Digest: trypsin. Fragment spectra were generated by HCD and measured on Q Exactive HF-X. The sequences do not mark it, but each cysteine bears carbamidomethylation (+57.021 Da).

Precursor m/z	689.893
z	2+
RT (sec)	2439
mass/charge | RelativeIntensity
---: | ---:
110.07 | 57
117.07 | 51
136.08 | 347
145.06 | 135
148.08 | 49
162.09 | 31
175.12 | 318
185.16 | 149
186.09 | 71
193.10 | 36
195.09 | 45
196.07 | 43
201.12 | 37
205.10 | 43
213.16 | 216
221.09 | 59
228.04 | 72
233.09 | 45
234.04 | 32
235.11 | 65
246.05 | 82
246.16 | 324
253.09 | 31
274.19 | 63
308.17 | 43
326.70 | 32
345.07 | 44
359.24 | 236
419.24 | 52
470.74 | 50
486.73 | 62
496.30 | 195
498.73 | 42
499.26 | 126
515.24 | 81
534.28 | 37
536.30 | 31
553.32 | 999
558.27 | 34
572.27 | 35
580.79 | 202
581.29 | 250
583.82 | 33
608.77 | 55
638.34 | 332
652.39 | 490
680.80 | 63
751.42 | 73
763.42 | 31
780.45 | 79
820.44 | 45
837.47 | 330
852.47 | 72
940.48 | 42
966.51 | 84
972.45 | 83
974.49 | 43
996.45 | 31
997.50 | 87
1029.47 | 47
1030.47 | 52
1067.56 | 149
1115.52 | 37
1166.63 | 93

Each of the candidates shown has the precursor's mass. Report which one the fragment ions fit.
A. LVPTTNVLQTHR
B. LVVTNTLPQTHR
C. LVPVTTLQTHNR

B = LVVTNTLPQTHR. Matches among the b and y ions: 4 for A, 10 for B and 4 for C.

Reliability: 0.99
Explained peaks:
mz,ion
110.07,H immonium
175.12,y1
185.16,a2
213.16,b2
534.28,y9++
583.82,y10++
638.34,y5
751.42,y6
852.47,y7
966.51,y8
1067.56,y9
1166.63,y10